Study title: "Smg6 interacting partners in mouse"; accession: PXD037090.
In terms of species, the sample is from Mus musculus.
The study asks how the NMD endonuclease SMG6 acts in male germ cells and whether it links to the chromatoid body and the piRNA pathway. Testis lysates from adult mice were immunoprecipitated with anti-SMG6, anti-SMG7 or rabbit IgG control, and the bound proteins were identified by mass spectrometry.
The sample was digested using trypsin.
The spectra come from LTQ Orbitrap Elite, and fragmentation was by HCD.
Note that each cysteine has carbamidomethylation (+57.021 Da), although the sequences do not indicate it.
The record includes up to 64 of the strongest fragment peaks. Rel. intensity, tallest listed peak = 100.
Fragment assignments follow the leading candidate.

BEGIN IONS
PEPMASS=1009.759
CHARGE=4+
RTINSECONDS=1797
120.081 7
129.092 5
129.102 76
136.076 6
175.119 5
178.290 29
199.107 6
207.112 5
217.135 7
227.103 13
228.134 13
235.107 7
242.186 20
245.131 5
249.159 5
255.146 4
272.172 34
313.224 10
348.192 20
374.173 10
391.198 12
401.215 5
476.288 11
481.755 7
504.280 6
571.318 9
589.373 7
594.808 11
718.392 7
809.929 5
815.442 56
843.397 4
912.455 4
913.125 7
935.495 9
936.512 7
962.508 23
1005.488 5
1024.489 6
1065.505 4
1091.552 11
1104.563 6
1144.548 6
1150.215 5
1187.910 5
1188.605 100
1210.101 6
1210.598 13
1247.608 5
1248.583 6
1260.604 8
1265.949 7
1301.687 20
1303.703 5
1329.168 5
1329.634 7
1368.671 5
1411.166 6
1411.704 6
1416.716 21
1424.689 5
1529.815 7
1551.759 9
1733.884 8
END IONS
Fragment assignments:
175.119: y1+ +R
272.172: y2+ +P
401.215: y3+ +E
571.318: y5+ +GL
718.392: y6+ +F
815.442: y7+ +P
962.508: y8+ +F
481.755: y8++
1091.552: y9+ +E
1188.605: y10+ +P
594.808: y10++
1301.687: y11+ +L
1416.716: y12+ +D
1529.815: y13+ +I
1733.884: y15+ +GF
1210.101: y21++
1260.604: y22++ +T
242.186: b2+ +LK
313.224: b3+ +A
476.288: b4+ +Y
589.373: b5+ +L
935.495: b8+ +MSQ
912.455: b24+++
1424.689: b25++ +L
255.146: y2-NH3+
1005.488: parent-NH3++++
199.107: internal TP
207.112: internal AY-CO
217.135: internal LM-CO
227.103: internal PE
235.107: internal AY
245.131: internal LM
348.192: internal AYL
374.173: internal PEF
120.081: immonium F
136.076: immonium Y
1210.598: y21++ 13C
Top candidate: LKAYLMSQPLAYHTPDCGKQGFIDLPEFPFGLEPR, firm, 99%
Monoisotopic mass: 4035.0063 Da
Matched intensity: 66%
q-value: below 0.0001
Source protein: Betaine--homocysteine S-methyltransferase 1 (Bhmt, O35490)
Species: Mus musculus
Precursor neutral mass: 4035.007 Da
Stretches of unproven order: L1-K2, M6-Q8, P9-H13, P15-Q20, G21-F22, G31-L32